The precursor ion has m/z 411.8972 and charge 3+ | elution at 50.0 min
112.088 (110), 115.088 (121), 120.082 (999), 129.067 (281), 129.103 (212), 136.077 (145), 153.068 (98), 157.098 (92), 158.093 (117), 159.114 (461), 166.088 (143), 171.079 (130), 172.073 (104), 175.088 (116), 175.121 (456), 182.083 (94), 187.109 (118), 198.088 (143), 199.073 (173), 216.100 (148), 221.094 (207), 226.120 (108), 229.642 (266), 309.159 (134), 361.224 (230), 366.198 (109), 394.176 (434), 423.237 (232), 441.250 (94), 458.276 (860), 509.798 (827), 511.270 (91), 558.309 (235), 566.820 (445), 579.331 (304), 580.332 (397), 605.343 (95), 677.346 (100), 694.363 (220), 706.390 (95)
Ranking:
  TNGVRTFPSVR: 0.99
Modified residues: none
Formula: C53H88N18O16
Backbone bonds with an ion: 7 of 10
Peak identities:
112.088 110 imm. R-NH3
115.088 121 ?
120.082 999 imm. F
129.067 281 ?
129.103 212 internal GV-CO
136.077 145 ?
153.068 98 ?
157.098 92 internal GV
158.093 117 y1-NH3
159.114 461 internal SV-CO
166.088 143 ?
171.079 130 ?
172.073 104 internal NG
175.088 116 ?
175.121 456 y1
182.083 94 ?
187.109 118 internal SV
198.088 143 b2-H2O
199.073 173 b2-NH3
216.100 148 b2
221.094 207 ?
226.120 108 ?
229.642 266 y4^2+
309.159 134 ?
361.224 230 y3
366.198 109 ?
394.176 434 ?
423.237 232 y7-NH3^2+
441.250 94 y4-NH3
458.276 860 y4
509.798 827 y9^2+
511.270 91 b5-NH3
558.309 235 y10-NH3^2+
566.820 445 y10^2+
579.331 304 ?
580.332 397 ?
605.343 95 y5
677.346 100 ?
694.363 220 ?
706.390 95 y6

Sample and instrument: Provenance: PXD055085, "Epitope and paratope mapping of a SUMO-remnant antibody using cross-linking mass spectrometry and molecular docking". Species sampled: Oryctolagus sp. 'Rabbit_OD'. The study characterises a rabbit SUMO-remnant antibody that enriches peptides carrying the NQTGG remnant. It uses de novo sequencing of the antibody after digestion with different proteases, and cross-linking of the antibody with NQTGG-containing peptides, to map the paratope and key residues in the complementarity-determining regions. Recorded for this sample: material: purified SUMO-remnant antibody; treatment: cross-linked with NQTGG peptide (DSS). Enzymatic digestion was performed using chymotrypsin.